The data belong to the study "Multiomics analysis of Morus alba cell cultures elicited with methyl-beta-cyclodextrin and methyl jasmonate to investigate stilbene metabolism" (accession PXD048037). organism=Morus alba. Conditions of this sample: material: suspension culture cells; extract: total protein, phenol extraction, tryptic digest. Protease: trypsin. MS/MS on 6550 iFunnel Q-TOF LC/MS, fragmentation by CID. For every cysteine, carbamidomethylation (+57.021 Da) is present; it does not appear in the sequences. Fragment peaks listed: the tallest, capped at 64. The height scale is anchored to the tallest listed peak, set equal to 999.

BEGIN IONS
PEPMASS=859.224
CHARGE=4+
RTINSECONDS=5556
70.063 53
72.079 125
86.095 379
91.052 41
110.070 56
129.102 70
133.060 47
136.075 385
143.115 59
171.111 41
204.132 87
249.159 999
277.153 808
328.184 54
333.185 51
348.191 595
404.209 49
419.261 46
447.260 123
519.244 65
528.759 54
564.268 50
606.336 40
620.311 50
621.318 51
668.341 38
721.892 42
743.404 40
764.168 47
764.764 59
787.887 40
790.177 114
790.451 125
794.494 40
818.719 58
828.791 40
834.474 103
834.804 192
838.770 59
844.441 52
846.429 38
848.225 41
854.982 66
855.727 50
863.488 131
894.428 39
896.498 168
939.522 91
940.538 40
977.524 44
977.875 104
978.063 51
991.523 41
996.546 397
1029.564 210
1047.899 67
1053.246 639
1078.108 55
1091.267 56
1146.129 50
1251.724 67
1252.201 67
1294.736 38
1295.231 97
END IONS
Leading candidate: YIAVGNEVSPIHQASLAQSLRPALVNVFNAVR [90%]
Modifications: none | Chemical formula: C154H249N45O44 | Monoisotopic mass: 3432.8630 Da | Intensity explained: 72% | Bonds covered: 11 of 31 | Neutral mass: 3432.867 Da | Order not shown by the fragments: Y1-I2, P10-I11, H12-A14, S15-V27, F28-R32
Peak labels: Imm-P (70.063), Imm-V (72.079), Imm-L/I (86.095), Imm-H (110.070), Imm-Y (136.075), int(AV) (171.111), a2 (249.159), b2 (277.153), b3 (348.191), b4 (447.260), y5 (606.336), y23^3+ (834.474), y23^3+ 13C (834.804), b8 (846.429), y24^3+ (863.488), y25^3+ (896.498), y26^3+ (939.522), y27^3+ (977.524), y18^2+ (978.063), y28^3+ (996.546), y29^3+ (1029.564), y30^3+ (1053.246), y21^2+ (1146.129), y24^2+ (1294.736), y24^2+ 13C (1295.231)